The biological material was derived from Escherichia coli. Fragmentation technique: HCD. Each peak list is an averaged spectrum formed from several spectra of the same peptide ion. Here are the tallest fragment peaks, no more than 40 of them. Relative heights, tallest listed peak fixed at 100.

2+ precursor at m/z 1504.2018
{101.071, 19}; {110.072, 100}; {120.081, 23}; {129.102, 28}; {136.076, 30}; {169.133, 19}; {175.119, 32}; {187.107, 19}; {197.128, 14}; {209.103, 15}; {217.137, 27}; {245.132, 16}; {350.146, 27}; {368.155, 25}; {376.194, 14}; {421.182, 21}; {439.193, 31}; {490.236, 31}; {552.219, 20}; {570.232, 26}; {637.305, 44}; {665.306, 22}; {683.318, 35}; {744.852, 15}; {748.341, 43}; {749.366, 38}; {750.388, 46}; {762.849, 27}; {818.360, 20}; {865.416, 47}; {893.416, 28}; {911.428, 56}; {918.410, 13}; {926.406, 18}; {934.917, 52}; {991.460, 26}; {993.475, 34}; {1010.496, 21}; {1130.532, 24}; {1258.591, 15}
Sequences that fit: {"ETHAMLLDVLSEQH(ox)EQHQDLFNSNR": "very strong, 99%"}
PTMs: oxidation on H14 | Molecular formula: C126H195N39O45S | Share of listed intensity explained: 69% | Backbone bonds with an ion: 15 of 24 | Protein match: Chromosome partition protein MukB (mukB, P22523) | Organism: Escherichia coli
Peak labels:
- y1, 175.119
- y3, 376.194
- y4, 490.236
- y5, 637.305
- y6, 750.388
- y7, 865.416
- y8, 993.475
- y9, 1130.532
- y10, 1258.591
- b3, 368.155
- b4, 439.193
- b5, 570.232
- b6, 683.318
- b8, 911.428
- b9, 1010.496
- b3-H2O, 350.146
- b4-H2O, 421.182
- b5-H2O, 552.219
- b6-H2O, 665.306
- b8-H2O, 893.416
- internal HA, 209.103
- internal ML-CO, 217.137
- internal ML, 245.132
- Q immonium, 101.071
- H immonium, 110.072
- F immonium, 120.081